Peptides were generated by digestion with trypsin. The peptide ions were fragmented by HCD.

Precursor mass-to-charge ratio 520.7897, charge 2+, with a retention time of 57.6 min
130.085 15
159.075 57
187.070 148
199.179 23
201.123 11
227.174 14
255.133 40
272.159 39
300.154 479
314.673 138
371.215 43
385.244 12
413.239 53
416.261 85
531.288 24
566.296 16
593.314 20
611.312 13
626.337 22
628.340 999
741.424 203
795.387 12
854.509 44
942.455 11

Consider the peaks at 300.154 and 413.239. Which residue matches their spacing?
Peak-to-peak difference 113.085; matches leucine or isoleucine (L/I), residue mass 113.084.

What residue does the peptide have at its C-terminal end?
It is arginine (R).

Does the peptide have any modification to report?
No, none to report.

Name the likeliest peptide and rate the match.
1. DALLPDVAAR, probability 99%

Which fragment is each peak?
416.261 is y4, 531.288 is y5, 628.340 is y6, 314.673 is y6²⁺, 741.424 is y7, 371.215 is y7²⁺, 854.509 is y8, 187.070 is b2, 300.154 is b3, 413.239 is b4, 611.312 is y6-NH3, 159.075 is a2, 272.159 is a3, 385.244 is a4, 199.179 is int(LL-CO), 227.174 is int(LL)